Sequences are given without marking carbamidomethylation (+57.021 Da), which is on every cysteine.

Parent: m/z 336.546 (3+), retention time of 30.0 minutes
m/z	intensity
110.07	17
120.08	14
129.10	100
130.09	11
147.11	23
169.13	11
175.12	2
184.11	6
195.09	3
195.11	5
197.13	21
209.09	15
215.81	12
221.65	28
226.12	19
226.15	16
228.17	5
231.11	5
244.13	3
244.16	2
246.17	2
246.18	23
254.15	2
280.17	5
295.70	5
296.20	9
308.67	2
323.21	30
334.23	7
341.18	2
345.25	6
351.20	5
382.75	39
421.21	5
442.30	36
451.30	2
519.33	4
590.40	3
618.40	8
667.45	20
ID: PPKKDVPVK
Match probability: 55%
Other possibilities: PPKKDPVVK (confidence 40%)
Measured neutral mass: 1006.616 Da
Fragment ions (best match):
mz,ion
129.10,y1-H2O
442.30,y4
323.21,b3
221.65,y4^2
246.18,y2
147.11,y1
226.15,b4^2
130.09,y1-NH3
296.20,internal-VPV
228.17,y2-H2O
195.11,b2
451.30,b4

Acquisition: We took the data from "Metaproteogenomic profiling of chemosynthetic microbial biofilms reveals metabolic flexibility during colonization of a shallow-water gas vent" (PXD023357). The sample: organism: microbial mat metagenome (Epsilon- and Gammaproteobacteria); material: filamentous microbial biofilm; setting: shallow-water marine gas vent, about 3 m depth; extract: total protein, Laemmli buffer and urea, in-gel trypsin digest; method: label-free nanoLC-MS/MS, C18, Q Exactive HF, data-dependent acquisition. Peptides were generated by digestion with trypsin.